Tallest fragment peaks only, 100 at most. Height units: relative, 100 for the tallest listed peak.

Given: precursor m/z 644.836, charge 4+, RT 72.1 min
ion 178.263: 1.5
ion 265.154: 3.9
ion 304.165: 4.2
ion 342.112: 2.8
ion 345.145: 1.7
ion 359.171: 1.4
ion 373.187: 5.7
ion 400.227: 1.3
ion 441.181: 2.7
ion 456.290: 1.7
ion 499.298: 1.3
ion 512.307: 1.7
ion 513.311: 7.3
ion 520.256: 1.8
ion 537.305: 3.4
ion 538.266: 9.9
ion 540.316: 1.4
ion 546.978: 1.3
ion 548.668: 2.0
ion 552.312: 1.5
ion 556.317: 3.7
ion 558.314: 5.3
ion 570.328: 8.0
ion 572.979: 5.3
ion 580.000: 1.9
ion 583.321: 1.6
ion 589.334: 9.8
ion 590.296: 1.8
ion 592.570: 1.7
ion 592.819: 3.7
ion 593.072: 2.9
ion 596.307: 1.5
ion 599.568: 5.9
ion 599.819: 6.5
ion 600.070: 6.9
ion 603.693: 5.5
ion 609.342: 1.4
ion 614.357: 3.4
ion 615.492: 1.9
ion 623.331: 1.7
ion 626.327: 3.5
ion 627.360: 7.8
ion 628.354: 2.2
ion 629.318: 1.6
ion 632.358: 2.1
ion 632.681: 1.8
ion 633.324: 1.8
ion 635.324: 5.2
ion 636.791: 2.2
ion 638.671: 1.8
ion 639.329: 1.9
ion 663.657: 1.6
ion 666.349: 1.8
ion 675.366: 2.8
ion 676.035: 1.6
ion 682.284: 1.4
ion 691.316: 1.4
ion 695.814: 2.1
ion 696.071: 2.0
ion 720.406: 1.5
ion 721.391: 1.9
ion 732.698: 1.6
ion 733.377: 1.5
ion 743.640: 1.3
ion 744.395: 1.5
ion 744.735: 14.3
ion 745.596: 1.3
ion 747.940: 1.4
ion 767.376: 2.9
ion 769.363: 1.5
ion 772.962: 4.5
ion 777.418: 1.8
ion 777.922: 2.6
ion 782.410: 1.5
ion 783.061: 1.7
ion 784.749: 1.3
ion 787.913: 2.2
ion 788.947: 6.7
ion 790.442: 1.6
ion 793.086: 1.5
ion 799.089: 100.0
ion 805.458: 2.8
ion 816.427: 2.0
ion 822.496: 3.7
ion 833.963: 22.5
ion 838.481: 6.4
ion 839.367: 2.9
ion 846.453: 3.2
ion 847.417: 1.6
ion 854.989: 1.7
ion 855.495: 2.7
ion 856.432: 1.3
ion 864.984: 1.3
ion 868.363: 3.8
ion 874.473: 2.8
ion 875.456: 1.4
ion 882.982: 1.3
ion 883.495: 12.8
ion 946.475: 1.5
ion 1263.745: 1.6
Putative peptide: TTDKTRRGVPILGVDVWEHAYY (high)
PTMs: none | Protein match: superoxide dismutase (MSD3, A8J3M8) | Position in protein: 226-247 | Organism: Chlamydomonas reinhardtii | Neutral mass: 2575.315 Da | Order not shown by the fragments: T1-V14, H19-A20
Peak identities:
  345.15 y2
  537.31 b15+++
  570.33 b16+++
  632.36 b17+++
  675.37 b18+++
  682.28 y5
  744.74 b20+++
  747.94 b14++
  799.09 b21+++
  805.46 b15++
  854.99 b16++
  855.50 b16++ 13C
  868.36 y6

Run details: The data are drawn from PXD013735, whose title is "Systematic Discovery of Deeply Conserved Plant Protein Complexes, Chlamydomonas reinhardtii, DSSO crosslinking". Species sampled: Chlamydomonas reinhardtii. Conditions of this sample: run type: fraction series; strain: UTEX 90; material: whole-cell native extract; treatment: DSSO crosslinking (0.5 mM, 1 hour); extract: size exclusion chromatography fraction of native extract; fraction: SEC fraction 16. The peptides come from proteins digested with chymotrypsin. Mass spectrometer: Orbitrap Fusion Lumos. Fragmentation method: CID.